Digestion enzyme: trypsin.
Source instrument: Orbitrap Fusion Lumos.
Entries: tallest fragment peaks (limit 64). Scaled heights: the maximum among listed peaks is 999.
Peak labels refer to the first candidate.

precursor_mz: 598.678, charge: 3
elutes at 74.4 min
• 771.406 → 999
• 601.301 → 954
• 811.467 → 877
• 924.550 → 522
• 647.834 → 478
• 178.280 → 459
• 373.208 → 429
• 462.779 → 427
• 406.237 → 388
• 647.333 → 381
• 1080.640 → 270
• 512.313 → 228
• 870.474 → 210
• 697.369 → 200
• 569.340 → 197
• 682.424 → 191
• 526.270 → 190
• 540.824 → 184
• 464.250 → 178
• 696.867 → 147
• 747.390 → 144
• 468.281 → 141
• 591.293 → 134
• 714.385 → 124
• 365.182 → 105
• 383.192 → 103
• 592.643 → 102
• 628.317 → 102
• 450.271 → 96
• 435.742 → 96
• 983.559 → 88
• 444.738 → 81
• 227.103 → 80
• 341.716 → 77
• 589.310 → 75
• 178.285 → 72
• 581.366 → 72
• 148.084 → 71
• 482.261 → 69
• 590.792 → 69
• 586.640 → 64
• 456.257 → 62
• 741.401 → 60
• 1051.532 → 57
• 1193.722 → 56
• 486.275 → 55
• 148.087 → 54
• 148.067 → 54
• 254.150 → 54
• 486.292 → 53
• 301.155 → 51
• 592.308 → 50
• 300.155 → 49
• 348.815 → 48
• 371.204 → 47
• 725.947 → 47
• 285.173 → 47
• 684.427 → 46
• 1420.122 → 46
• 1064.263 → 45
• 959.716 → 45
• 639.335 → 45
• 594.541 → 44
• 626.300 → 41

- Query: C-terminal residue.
  That is lysine (K).

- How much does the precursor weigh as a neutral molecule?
  The neutral mass is 1793.012 Da, from (m/z − 1.00728) × 3.

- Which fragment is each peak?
    227.103 PE internal
  285.173 b5++
  300.155 AVE internal
  301.155 y5++
  341.716 b6++
  373.208 y3
  406.237 b7++
  435.742 y8++
  456.257 b4
  462.779 b8++
  512.313 b9++
  540.824 b10++
  569.340 b5
  601.301 y5
  682.424 b6
  714.385 y6
  771.406 y7
  811.467 b7
  870.474 y8
  924.550 b8
  983.559 y9
  1080.640 b10
  1193.722 b11

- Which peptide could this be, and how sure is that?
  {"RAVELLELVGIPMPEK": 0.99}

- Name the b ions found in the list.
  b4, b5, b6, b7, b8, b9, b10 and b11.

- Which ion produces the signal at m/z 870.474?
  What appears at m/z 870.474 is y8, namely the last 8 residues (VGIPMPEK), charge 1+.

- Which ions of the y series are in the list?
  y3, y5, y6, y7, y8 and y9.

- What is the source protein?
  Oligopeptide transport ATP-binding protein OppD (oppD, P24136), residues 135 to 150.